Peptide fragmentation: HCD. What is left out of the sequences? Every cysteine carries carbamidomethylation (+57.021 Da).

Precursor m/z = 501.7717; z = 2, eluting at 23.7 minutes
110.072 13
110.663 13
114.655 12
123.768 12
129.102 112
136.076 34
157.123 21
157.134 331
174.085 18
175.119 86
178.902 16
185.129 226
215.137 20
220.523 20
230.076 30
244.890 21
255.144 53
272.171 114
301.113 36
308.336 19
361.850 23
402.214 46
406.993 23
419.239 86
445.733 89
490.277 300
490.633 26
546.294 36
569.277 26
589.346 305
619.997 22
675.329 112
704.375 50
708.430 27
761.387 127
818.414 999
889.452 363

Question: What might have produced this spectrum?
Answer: LAGGDVAFPR - confident

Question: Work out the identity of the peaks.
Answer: 175.119 (y1+), 272.171 (y2+), 419.239 (y3+), 490.277 (y4+), 589.346 (y5+), 704.375 (y6+), 761.387 (y7+), 818.414 (y8+), 889.452 (y9+), 185.129 (b2+), 255.144 (y2-NH3+), 402.214 (y3-NH3+), 157.134 (a2+), 230.076 (int(GGD)), 301.113 (int(AGGD))

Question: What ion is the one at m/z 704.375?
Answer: The ion y6+ accounts for m/z 704.375: the last 6 residues (DVAFPR), charge 1+.

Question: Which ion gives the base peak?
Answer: That peak, m/z 818.414, is y8+: the last 8 residues (GGDVAFPR), charge 1+.